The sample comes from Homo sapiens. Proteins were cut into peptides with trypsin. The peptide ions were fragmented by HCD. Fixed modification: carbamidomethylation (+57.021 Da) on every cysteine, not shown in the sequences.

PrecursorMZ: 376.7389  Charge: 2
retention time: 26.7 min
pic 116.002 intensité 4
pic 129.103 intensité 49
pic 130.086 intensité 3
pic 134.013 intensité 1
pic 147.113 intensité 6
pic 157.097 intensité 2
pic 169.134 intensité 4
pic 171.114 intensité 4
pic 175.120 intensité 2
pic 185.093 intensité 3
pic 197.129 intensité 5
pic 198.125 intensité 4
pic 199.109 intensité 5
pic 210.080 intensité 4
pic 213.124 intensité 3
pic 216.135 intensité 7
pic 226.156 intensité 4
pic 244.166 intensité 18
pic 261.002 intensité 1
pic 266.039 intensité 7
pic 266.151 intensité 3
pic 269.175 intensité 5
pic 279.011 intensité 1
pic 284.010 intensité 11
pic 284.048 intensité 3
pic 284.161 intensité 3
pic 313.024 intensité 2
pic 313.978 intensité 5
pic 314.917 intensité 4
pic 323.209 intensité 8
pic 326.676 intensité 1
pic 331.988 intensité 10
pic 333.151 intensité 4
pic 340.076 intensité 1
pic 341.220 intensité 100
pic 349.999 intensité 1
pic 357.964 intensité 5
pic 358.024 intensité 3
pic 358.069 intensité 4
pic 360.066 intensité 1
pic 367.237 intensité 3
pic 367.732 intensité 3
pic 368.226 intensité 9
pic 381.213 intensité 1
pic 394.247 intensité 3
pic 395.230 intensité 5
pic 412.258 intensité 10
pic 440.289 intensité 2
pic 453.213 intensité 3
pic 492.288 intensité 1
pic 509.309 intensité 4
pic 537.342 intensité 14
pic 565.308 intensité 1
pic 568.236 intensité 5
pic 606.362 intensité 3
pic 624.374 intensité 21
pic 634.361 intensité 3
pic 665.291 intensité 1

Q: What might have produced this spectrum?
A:
1. KSPVPPK, firm, 99%

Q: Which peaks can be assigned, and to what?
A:
ion	m/z
y3	341.22
y1-18	129.10
y6	624.37
y2	244.17
y5	537.34
b4	412.26
precursor-17^2	368.23
y3-18	323.21
b2	216.14
y1	147.11
b4-17	395.23
y5^2	269.18
b2-17	199.11
internal-PV	197.13
y2-18	226.16
b2-18	198.13
internal-PV-28	169.13
b5	509.31
b6	606.36
b4-18	394.25
internal-SPV	284.16
y1-17	130.09
precursor-18^2	367.73
internal-SP	185.09
internal-SPV-18	266.15
y4	440.29
internal-SP-28	157.10
internal-SPVP	381.21
b5-17	492.29